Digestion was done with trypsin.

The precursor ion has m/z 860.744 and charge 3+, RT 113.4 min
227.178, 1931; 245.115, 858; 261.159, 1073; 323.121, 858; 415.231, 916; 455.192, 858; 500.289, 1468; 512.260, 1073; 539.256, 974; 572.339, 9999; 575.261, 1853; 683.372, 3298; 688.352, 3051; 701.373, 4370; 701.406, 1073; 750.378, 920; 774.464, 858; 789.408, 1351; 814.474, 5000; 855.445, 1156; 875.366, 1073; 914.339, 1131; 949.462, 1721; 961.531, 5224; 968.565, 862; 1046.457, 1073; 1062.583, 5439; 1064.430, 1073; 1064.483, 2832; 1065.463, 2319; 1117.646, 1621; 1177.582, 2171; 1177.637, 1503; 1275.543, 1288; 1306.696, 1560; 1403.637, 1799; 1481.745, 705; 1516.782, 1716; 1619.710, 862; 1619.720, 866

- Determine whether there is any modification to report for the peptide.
  Reportable modification: yes; carbamidomethylation on C4 and carbamidomethylation on C8.

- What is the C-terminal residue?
  K (lysine).

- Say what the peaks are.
    261.159 y2
  572.339 y5
  701.373 y6
  814.474 y7
  961.531 y8
  1062.583 y9
  1516.782 y13
  227.178 b2
  500.289 b4
  688.352 b6
  789.408 b7
  1275.543 b11
  1403.637 b12
  1619.710 b14
  683.372 y6-H2O
  750.378 y13-NH3++
  1046.457 b9-H2O
  455.192 internal DPNQ

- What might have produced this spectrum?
  LLLC(+57.02)GMTC(+57.02)DPNQDTFIEPTINK (prob. 0.99)

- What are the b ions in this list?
  b2, b4, b6, b7, b11, b12 and b14.

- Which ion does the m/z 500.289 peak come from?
  The signal at m/z 500.289 is annotated b4: the first 4 residues (LLLC), charge 1+.